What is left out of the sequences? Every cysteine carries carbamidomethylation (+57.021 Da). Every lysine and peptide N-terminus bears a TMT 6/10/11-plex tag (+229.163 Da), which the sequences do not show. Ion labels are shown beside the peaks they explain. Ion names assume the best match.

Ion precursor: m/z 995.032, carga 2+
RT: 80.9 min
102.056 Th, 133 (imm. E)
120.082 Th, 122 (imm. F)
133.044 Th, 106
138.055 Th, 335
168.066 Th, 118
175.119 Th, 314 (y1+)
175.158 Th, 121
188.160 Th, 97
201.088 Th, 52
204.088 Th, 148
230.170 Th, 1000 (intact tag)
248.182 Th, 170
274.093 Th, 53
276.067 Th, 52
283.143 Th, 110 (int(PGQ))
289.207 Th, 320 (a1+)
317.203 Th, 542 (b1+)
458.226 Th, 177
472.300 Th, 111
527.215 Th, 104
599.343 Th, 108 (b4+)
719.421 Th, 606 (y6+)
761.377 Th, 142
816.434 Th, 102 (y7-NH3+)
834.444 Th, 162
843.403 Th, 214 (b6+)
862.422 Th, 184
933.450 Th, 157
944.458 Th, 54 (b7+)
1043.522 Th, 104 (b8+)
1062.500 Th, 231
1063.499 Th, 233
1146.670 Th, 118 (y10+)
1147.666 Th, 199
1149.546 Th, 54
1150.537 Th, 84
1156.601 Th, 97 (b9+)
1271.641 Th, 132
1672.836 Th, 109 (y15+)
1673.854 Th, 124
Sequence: SPGQEDTVLNGNFIIR (prob. 99%)
Matched intensity: 55%
Bond coverage: 8 of 15
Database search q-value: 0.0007
From protein: Inter-alpha-trypsin inhibitor heavy chain 4 (ITIH4, A0ABI7XZM6)
Location: 279-294
Taxon: Felis catus
Precursor neutral mass: 1988.049 Da
Order not fixed by the main ion series: P2-Q4, E5-D6, G11-I15

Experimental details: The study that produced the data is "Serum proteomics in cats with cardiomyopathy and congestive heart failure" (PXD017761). Source species: Felis catus. Sample conditions: material: serum. Peptides were produced with trypsin as the protease. The mass spectrometer used for acquisition was Q Exactive.